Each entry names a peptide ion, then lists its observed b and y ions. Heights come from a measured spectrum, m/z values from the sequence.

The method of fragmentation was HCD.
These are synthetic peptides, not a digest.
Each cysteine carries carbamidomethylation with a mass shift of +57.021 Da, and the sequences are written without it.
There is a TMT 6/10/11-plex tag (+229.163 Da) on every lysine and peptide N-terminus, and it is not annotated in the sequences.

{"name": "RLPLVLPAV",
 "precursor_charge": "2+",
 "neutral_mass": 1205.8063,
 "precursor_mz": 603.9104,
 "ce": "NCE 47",
 "mz": [118.0863,189.1234,286.1761,355.2498,386.2713,399.2602,404.7840,461.3260,499.3554,509.8524,596.4081,709.4922,808.5606,921.6447],
 "intensity": [8,34,71,90,87,5,60,7,23,4,13,100,65,13],
 "ann": ["y(1)","y(2)","y(3)","b(4)++","b(1)","y(4)","b(5)++","b(6)++","b(2)","b(7)++","b(3)","b(4)","b(5)","b(6)"]}

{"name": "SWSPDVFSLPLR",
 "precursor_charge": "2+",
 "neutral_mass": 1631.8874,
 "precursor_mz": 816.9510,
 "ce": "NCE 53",
 "mz": [175.1190,288.2030,317.2022,385.2558,498.3398,503.2816,585.3719,590.3136,732.4403,802.3933,831.5087,901.4617,1048.5302],
 "intensity": [85,8,100,28,8,31,4,41,3,73,12,7,2],
 "ann": ["y(1)","y(2)","b(1)","y(3)","y(4)","b(2)","y(5)","b(3)","y(6)","b(5)","y(7)","b(6)","b(7)"]}

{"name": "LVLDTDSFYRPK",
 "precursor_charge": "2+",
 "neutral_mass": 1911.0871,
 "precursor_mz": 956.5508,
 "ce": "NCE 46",
 "mz": [343.2543,376.2757,442.3227,473.3285,555.4067,629.4296,670.4337,792.4929,886.5083,939.5613,973.5403,1026.5934,1242.6680],
 "intensity": [100,24,34,88,8,4,17,3,7,3,2,23,5],
 "ann": ["b(1)","y(1)","b(2)","y(2)","b(3)","y(3)","b(4)","y(4)","b(6)","y(5)","b(7)","y(6)","y(8)"]}

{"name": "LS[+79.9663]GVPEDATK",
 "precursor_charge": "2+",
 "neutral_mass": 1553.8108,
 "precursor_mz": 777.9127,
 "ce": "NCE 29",
 "mz": [343.2543,376.2757,445.2451,477.3234,510.2526,548.3605,567.2741,663.3875,666.3425,792.4301,889.4828,892.4379,988.5513,1007.4648,1045.5728],
 "intensity": [26,19,2,8,8,49,3,11,51,2,100,3,4,10,17],
 "ann": ["b(1)","y(1)","y(6)++","y(2)","b(2)","y(3)","b(3)","y(4)","b(4)","y(5)","y(6)","b(6)","y(7)","b(7)","y(8)"]}

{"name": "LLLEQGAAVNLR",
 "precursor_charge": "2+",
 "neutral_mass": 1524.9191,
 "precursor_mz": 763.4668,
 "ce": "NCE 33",
 "mz": [175.1190,288.2030,343.2543,402.2459,456.3383,501.3144,569.4224,572.3515,643.3886,698.4650,700.4100,826.5236,828.4686,883.5450,954.5822,957.5112,1025.6193,1070.5953,1124.6876,1183.6793,1238.7306,1351.8147],
 "intensity": [47,13,100,8,74,6,39,8,5,37,23,14,33,12,16,30,19,35,10,40,6,6],
 "ann": ["y(1)","y(2)","b(1)","y(3)","b(2)","y(4)","b(3)","y(5)","y(6)","b(4)","y(7)","b(5)","y(8)","b(6)","b(7)","y(9)","b(8)","y(10)","b(9)","y(11)","b(10)","b(11)"]}

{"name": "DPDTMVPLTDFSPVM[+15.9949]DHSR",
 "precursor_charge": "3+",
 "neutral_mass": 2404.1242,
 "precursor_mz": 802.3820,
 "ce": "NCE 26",
 "mz": [175.1190,262.1510,345.1971,399.2099,429.2003,472.7164,514.2368,557.2769,603.7640,654.2879,658.3245,759.3563,789.3651,808.8905,857.3934,888.4334,944.4254,1091.4939,1098.5703,1206.5208,1307.5685,1314.6449,1517.7053],
 "intensity": [2,3,5,7,15,9,4,5,2,7,15,37,46,2,35,100,16,6,3,6,5,3,4],
 "ann": ["y(1)","y(2)","b(1)","y(3)","y(7)++","y(8)++","y(4)","b(3)","y(10)++","y(11)++","b(4)","y(13)++","b(5)","y(14)++","y(7)","b(6)","y(8)","y(9)","b(8)","y(10)","y(11)","b(10)","y(13)"]}

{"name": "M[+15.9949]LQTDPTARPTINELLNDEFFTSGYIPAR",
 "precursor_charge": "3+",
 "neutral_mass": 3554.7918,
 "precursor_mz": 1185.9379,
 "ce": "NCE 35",
 "mz": [175.1190,343.2088,377.2056,456.2929,490.2897,618.3483,630.3344,676.3777,763.4097,834.4229,864.4574,907.4694,964.0115,993.4838,1011.5258,1020.5535,1135.0884,1158.5942,1199.6097,1227.1266,1262.6451,1287.6368,1361.6954,1402.6637,1469.7327,1516.7067,1533.7620,1590.3041,1629.7908,1742.8748,1985.9603],
 "intensity": [14,17,9,4,3,3,1,6,6,21,7,4,3,1,9,3,1,16,3,3,4,31,100,6,4,7,4,4,6,3,3],
 "ann": ["y(1)","y(3)","b(1)","y(4)","b(2)","b(3)","b(9)++","y(6)","y(7)","b(5)","y(8)","b(14)++","b(15)++","y(17)++","y(9)","b(16)++","b(18)++","y(10)","b(19)++","y(21)++","y(22)++","y(11)","y(24)++","y(12)","y(26)++","y(13)","y(27)++","y(28)++","y(14)","y(15)","y(17)"]}